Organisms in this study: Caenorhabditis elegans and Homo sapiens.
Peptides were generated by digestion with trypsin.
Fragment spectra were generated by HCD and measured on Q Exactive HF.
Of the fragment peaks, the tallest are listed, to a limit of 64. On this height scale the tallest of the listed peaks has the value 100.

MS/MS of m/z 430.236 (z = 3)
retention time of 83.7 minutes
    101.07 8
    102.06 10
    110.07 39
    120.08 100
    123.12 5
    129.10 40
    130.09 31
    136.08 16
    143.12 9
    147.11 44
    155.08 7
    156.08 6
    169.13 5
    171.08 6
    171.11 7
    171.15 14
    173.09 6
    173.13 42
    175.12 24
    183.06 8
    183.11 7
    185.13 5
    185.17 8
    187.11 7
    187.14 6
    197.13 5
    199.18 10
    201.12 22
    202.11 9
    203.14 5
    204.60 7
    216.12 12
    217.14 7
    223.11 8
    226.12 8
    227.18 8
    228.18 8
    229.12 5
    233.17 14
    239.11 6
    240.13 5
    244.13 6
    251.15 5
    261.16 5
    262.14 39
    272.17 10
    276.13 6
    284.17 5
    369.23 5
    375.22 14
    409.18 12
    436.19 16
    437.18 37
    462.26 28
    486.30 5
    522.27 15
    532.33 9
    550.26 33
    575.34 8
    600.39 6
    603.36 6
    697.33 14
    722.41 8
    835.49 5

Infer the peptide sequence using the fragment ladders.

Neutral mass 1287.686 Da (precursor m/z 430.236, 3+).

The y-ion series, read from the C-terminus, with a start of 19.018 (water plus a proton):
y1 147.11: +128.09 = K
y2 262.14: +115.03 = D
y3 375.22: +113.08 = L/I
y4 462.26: +87.04 = S
y5 575.34: +113.08 = L/I
y6 722.41: +147.07 = F
y7 835.49: +113.08 = L/I
MH+ exceeds the last y ion by 453.20, corresponding to residues not identified by this step

Combined: {453.20}LFLSLDK. These steps give only the mass of each gap. Each L may be isoleucine.

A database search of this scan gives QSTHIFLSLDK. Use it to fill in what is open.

QSTH weighs 453.197, for the gap of 453.20.
Calculated mass 1287.682 Da; observed 1287.686 Da.

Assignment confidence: 0.99
Peak labels: 101.07 = a1; 110.07 = immonium H; 120.08 = immonium F; 129.10 = y1-H2O; 130.09 = y1-NH3; 147.11 = y1; 173.13 = internal-LS-CO; 183.11 = internal-LS-H2O; 201.12 = internal-LS; 229.12 = internal-LD; 233.17 = internal-IF-CO; 239.11 = internal-TH; 244.13 = y2-H2O; 251.15 = internal-HI; 261.16 = internal-IF; 262.14 = y2; 375.22 = y3; 436.19 = b4-H2O; 437.18 = b4-NH3; 462.26 = y4; 550.26 = b5-NH3; 575.34 = y5; 697.33 = b6-NH3; 722.41 = y6; 835.49 = y7